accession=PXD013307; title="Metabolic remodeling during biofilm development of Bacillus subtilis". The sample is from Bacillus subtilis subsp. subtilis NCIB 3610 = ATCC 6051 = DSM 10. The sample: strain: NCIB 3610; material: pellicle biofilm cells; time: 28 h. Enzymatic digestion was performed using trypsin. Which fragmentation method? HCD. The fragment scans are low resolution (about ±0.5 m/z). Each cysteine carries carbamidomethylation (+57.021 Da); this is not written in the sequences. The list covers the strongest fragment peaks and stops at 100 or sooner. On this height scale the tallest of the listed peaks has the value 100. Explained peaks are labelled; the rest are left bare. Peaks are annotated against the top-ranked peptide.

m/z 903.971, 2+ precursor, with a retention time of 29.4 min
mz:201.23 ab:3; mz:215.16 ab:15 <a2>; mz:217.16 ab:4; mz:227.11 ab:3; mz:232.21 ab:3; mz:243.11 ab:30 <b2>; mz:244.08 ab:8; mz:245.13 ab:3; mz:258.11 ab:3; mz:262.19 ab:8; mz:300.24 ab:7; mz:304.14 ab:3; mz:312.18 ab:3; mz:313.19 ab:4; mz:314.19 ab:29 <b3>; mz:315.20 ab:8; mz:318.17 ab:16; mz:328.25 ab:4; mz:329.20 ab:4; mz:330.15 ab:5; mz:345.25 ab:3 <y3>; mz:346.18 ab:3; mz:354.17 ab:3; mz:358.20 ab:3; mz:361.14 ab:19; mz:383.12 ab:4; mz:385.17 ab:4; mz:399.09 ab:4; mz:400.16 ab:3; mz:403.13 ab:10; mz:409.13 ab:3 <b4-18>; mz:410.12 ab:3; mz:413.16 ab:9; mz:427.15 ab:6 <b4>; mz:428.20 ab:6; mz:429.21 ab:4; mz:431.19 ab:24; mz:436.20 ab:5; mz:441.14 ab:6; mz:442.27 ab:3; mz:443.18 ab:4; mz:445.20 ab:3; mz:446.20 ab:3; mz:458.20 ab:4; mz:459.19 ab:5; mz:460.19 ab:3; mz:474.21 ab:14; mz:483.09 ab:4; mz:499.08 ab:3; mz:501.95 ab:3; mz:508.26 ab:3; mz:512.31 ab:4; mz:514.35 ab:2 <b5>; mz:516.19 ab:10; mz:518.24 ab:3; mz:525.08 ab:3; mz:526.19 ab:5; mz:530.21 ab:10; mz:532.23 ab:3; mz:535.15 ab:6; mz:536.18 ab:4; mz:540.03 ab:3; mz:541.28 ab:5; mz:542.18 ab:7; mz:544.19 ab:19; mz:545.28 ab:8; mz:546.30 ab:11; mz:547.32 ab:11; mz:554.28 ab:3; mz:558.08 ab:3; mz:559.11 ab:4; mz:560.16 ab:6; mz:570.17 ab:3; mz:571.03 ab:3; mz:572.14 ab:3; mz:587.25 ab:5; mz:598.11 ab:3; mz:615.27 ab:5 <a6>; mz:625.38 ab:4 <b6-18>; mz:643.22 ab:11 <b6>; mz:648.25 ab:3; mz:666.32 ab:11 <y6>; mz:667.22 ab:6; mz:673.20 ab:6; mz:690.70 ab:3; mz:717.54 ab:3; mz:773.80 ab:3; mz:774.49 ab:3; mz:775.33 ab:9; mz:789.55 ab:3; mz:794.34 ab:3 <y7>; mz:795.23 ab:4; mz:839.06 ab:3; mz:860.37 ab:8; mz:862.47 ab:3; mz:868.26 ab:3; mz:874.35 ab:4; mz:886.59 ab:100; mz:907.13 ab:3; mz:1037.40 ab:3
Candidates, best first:
#1 LEALSEQNQKPSHNVI, probability 99%
Mods: none | Formula: C77H127N23O27 | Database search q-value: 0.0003 | Source protein: Uncharacterized protein YqhQ (yqhQ, P54515) | Species: Bacillus subtilis | Observed mass: 1805.927 Da